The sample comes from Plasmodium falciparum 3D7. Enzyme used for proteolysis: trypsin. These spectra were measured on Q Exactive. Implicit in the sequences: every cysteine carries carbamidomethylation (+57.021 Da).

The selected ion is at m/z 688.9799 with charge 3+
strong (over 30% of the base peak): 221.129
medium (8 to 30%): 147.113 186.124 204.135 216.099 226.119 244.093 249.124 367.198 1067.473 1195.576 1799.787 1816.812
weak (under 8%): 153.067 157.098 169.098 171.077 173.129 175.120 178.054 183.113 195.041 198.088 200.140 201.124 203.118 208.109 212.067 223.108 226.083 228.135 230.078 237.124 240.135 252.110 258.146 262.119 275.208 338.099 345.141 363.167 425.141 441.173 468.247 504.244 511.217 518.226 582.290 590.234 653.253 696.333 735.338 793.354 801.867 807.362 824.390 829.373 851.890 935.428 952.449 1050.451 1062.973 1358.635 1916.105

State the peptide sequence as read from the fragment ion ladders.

The precursor ion (m/z 688.9799, charge 3+) has a neutral mass of 2063.918 Da.

y series, read from the C-terminus, starting from water plus a proton (19.018):
y1 147.113: +128.095 = K
y2 204.135: +57.022 = G
y3 367.198: +163.063 = Y
y4 468.247: +101.049 = T
y5 582.290: +114.043 = N
y6 696.333: +114.043 = N
y7 824.390: +128.057 = Q
y8 952.449: +128.059 = Q
y9 1067.473: +115.024 = D
y10 1195.576: +128.103 = K
y11 1358.635: +163.059 = Y
y? 1816.812: +458.177 = an open gap
How far from the last y ion to MH+? 248.11 = perhaps F + T (order unknown)

The b series is read from the N-terminus and starts from a proton (1.007):
b2 249.124: +248.117 = perhaps F + T (order unknown)
b3 363.167: +114.043 = N

b 363.167 plus y 1358.635 differs from the neutral mass plus two protons by 344.13 = an open gap

These singly charged ions give only part of the sequence: [gap 248.117]N[gap 344.13]YKDQQNNTYGK.

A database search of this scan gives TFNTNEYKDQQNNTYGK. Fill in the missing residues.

Gap 248.117 -> TF (248.116)
Gap 344.13 -> TNE (344.133)
The peptide's calculated mass is 2063.918 Da.

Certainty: almost certain, 99%
Assigned peaks:
| m/z | ion |
|---|---|
| 221.129 | a2 |
| 249.124 | b2 |
| 204.135 | y2 |
| 367.198 | y3 |
| 216.099 | int. NT |
| 147.113 | y1 |
| 244.093 | int. NE |
| 1067.473 | y9 |
| 186.124 | y2-H2O |
| 1799.787 | y15-NH3 |
| 1816.812 | y15 |
| 1195.576 | y10 |
| 1358.635 | y11 |
| 696.333 | y6 |
| 468.247 | y4 |
| 345.141 | int. TNE |
| 935.428 | y8-NH3 |
| 226.083 | int. NE-H2O |
| 851.890 | y14++ |
| 1050.451 | y9-NH3 |
| 582.290 | y5 |
| 952.449 | y8 |
| 807.362 | y7-NH3 |
| 824.390 | y7 |
| 198.088 | int. NT-H2O |
| 363.167 | b3 |
| 262.119 | int. FN |
| 735.338 | y12-H2O++ |